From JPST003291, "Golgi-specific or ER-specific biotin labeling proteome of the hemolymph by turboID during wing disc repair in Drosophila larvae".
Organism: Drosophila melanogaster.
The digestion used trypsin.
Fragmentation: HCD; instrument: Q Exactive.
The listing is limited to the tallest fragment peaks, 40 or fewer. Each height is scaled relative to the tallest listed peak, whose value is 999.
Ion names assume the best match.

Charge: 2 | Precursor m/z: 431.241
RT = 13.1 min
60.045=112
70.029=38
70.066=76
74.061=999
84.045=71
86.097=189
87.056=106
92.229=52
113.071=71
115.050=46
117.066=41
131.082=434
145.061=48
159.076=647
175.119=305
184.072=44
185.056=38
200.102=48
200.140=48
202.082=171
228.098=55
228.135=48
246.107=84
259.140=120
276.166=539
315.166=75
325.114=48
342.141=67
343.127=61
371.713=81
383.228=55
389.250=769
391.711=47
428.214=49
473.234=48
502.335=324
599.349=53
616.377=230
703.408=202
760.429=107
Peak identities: 74.06 a1 | 389.25 y3 | 159.08 b2 | 276.17 y2 | 131.08 a2 | 502.34 y4 | 175.12 y1 | 616.38 y5 | 703.41 y6 | 86.10 immonium L/I | 202.08 internal-SN | 259.14 y2-NH3 | 60.05 immonium S | 760.43 y7 | 87.06 immonium N | 246.11 b3 | 371.71 y7-H2O++ | 315.17 internal-SNL | 342.14 b4-H2O | 343.13 b4-NH3 | 228.10 b3-H2O | 599.35 y5-NH3 | 473.23 b5 | 228.14 internal-NL | 145.06 internal-GS | 200.14 internal-NL-CO | 184.07 internal-SN-H2O | 117.07 internal-GS-CO
Leading candidate: TGSNLITR
P(correct): 99%
Modifications: none; Chemical formula: C35H64N12O13; Monoisotopic mass: 860.4716 Da; Explained intensity: 90%; Species: Drosophila melanogaster; Order not shown by the fragments: none